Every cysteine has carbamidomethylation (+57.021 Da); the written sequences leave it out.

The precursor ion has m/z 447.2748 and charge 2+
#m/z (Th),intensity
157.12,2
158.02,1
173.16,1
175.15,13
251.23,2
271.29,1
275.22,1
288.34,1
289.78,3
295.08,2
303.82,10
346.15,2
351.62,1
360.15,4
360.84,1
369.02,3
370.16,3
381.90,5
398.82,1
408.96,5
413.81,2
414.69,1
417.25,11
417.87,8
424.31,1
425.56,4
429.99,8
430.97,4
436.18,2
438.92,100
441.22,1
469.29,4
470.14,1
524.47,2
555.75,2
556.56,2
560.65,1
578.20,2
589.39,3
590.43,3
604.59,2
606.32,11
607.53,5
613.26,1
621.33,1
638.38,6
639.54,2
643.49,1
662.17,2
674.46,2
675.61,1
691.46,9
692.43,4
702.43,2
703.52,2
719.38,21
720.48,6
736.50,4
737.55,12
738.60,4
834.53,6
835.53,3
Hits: {"RVNVHLR": "99%"}
PTMs: none; Calculated mass: 892.5355 Da; Intensity explained: 30%; Backbone bonds with an ion: 5 of 6; Precursor neutral mass: 892.535 Da; Order not fixed by the main ion series: N3-V4
Peak assignments: 157.12 (y1-18) | 175.15 (y1) | 303.82 (b5^2) | 469.29 (b4) | 470.14 (b4 isotope) | 589.39 (b5-17) | 606.32 (b5) | 638.38 (y5) | 639.54 (y5 isotope) | 691.46 (a6) | 719.38 (b6) | 737.55 (y6) | 738.60 (y6 isotope)

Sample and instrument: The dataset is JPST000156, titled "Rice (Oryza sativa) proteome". Sample: Oryza sativa. Experimental condition: material: undifferentiated cultured cells; extract: tryptic digest. The digest was prepared with trypsin. Instrument | LTQ Orbitrap. MS2 resolution: low (0.5 m/z tolerance).